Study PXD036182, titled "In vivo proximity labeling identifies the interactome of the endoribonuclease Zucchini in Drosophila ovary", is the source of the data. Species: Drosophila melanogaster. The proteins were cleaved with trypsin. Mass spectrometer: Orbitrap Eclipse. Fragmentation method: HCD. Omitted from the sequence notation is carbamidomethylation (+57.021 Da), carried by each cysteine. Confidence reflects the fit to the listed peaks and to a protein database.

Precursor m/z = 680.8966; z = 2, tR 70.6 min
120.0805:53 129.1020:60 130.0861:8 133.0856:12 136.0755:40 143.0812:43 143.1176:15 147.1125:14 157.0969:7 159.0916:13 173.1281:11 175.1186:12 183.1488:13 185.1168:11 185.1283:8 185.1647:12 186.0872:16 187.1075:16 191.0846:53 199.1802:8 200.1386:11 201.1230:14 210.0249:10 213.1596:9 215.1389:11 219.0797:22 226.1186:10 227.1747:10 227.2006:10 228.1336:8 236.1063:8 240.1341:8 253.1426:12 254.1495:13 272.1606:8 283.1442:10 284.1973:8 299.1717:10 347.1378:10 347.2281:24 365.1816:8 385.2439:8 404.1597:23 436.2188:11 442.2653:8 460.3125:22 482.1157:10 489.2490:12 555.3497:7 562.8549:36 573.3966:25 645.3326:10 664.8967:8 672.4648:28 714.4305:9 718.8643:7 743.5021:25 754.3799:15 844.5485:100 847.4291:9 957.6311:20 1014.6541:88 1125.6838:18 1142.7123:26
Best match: SMQGITAVLLSLK, very strong, 99%
Monoisotopic mass: 1359.7796 Da
Precursor mass error: -0.7 ppm
Explained intensity: 62%
Bond coverage: 10 of 12
Source protein: Vacuolar protein sorting-associated protein 45 (Vps45, Q9VHB5)
Organism: Drosophila melanogaster
Ion assignments: 129.1020 = y1-H2O | 130.0861 = y1-NH3 | 147.1125 = y1 | 173.1281 = internal-LS-CO | 185.1647 = internal-VL-CO | 186.0872 = internal-QG | 191.0846 = a2 | 199.1802 = internal-LL-CO | 201.1230 = internal-LS | 213.1596 = internal-VL | 215.1389 = internal-IT | 219.0797 = b2 | 227.1747 = internal-LL | 254.1495 = internal-GIT-H2O | 272.1606 = internal-GIT | 284.1973 = internal-AVL | 299.1717 = internal-QGI | 347.1378 = b3 | 347.2281 = y3 | 385.2439 = internal-ITAV | 404.1597 = b4 | 460.3125 = y4 | 562.8549 = y11-H2O(2+) | 573.3966 = y5 | 672.4648 = y6 | 743.5021 = y7 | 844.5485 = y8 | 957.6311 = y9 | 1014.6541 = y10 | 1125.6838 = y11-NH3 | 1142.7123 = y11